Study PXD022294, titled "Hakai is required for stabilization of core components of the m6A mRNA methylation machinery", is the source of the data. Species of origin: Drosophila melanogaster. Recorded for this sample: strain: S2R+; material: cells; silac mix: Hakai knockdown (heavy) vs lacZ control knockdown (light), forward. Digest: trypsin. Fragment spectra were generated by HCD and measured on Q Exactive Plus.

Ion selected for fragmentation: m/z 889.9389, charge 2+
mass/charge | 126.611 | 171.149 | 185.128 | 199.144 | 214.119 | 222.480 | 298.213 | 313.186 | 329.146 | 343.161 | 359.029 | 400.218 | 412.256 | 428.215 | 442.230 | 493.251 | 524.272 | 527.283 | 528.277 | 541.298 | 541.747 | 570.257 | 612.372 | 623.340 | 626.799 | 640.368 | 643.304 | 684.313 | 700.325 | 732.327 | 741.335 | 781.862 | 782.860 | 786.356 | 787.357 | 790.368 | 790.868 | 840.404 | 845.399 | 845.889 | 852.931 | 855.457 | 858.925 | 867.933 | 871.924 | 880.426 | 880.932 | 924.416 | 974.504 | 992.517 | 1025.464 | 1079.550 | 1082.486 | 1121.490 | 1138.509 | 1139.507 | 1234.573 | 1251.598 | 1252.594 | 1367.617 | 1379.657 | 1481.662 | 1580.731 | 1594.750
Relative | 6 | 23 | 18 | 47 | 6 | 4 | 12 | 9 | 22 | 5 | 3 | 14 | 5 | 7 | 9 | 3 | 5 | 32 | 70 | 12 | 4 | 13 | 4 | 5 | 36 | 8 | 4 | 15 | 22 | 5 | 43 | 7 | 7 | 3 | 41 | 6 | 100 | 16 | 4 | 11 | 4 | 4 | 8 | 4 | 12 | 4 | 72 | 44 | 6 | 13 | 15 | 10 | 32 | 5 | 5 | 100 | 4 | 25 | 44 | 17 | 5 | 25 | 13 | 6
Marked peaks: 185.128: y1 +R[Label:13C(6)15N(4)]; 313.186: y2 +Q; 400.218: y3 +S; 528.277: y5 +GA; 643.304: y6 +D; 700.325: y7 +G; 787.357: y8 +S; 924.416: y9 +H; 1025.464: y10 +T; 1082.486: y11 +G; 541.747: y11(2+); 1139.507: y12 +G; 570.257: y12(2+); 1252.594: y13 +L; 626.799: y13(2+); 1367.617: y14 +D; 684.313: y14(2+); 1481.662: y15 +N; 741.335: y15(2+); 1580.731: y16 +V; 790.868: y16(2+); 840.404: y17(2+) +V; 199.144: b2 +VV; 298.213: b3 +V; 412.256: b4 +N; 527.283: b5 +D; 640.368: b6 +L; 855.457: b9 +GGT; 992.517: b10 +H; 1079.550: b11 +S; 1251.598: b13 +GD; 1379.657: b15 +GA; 1594.750: b17 +SQ; 1121.490: y12-H2O; 732.327: y15-H2O(2+); 781.862: y16-H2O(2+); 623.340: b6-NH3; 974.504: b10-H2O; 1234.573: b13-NH3; 171.149: a2; 612.372: a6; 880.932: parent-H2O(2+); 214.119: int(VN); 329.146: int(VND); 343.161: int(NDL); 428.215: int(VVND); 442.230: int(VNDL)
Assignment: VVVNDLGGTHSGDGASQR[Label:13C(6)15N(4)]
Posterior probability: 0.99
Other candidates: none in contention
PTMs: a heavy SILAC label on R18; Calculated monoisotopic mass: 1777.8583 Da; Explained intensity: 91%; Backbone bonds with an ion: 16 of 17; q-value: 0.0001; Protein match: Peroxisomal multifunctional enzyme type 2 (Mfe2, Q9VXJ0); Organism: Drosophila melanogaster